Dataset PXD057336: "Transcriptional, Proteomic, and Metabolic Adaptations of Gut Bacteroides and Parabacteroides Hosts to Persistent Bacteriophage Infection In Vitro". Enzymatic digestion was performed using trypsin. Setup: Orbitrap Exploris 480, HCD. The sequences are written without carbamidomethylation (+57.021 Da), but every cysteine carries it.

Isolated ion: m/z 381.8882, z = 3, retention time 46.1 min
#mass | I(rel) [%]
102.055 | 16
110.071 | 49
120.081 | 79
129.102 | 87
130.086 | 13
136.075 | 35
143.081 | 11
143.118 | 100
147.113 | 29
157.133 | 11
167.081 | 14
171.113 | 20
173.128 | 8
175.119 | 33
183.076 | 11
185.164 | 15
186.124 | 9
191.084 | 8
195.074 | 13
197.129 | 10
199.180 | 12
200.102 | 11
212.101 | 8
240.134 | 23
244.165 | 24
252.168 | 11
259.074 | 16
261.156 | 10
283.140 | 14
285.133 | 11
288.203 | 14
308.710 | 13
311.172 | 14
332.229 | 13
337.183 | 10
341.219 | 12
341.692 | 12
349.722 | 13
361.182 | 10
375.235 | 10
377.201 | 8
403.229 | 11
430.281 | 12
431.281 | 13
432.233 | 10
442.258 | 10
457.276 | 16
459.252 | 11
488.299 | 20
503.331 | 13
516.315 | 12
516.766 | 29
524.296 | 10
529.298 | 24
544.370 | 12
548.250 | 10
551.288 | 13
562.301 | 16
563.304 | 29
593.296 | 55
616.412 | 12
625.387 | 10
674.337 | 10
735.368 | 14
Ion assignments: 175.119: y1, 503.331: y4, 252.168: y4(2+), 616.412: y5, 308.710: y5(2+), 102.055: E immonium
Candidate: NGNELLSIKR
P(correct): 65%